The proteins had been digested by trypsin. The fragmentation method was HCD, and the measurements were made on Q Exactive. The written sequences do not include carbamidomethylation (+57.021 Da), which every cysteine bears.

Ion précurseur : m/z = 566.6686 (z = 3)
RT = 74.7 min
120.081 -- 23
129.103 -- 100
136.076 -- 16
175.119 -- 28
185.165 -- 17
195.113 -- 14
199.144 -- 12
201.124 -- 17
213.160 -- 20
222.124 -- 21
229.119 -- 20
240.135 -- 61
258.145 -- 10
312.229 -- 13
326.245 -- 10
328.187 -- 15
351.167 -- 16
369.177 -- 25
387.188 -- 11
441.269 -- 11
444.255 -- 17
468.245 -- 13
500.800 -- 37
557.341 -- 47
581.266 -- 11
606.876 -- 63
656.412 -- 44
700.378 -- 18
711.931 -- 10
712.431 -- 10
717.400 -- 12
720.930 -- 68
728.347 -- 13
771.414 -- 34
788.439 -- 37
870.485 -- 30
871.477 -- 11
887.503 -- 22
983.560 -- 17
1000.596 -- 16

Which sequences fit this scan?
EKEVVLLVATEGRVR (firm, 99%)

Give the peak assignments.
y1 175.12 | internal VL-28 185.17 | internal VV 199.14 | internal EV-28 201.12 | internal VL 213.16 | internal EV 229.12 | b2-18 240.14 | b2 258.15 | internal VVL 312.23 | internal VLL 326.25 | internal EVV 328.19 | b3-18 369.18 | b3 387.19 | internal EVVL 441.27 | y8^2 444.26 | b4-18 468.25 | y9^2 500.80 | y10^2 557.34 | y11^2 606.88 | y12^2 656.41 | y6-17 700.38 | y13-18^2 711.93 | y13-18^2 isotope 712.43 | y6 717.40 | y13^2 720.93 | y7-17 771.41 | y7 788.44 | y8-17 870.49 | y8 887.50 | y9-17 983.56 | y9 1000.60

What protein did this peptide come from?
Aggrecan core protein (ACAN, P16112), residues 81 to 95.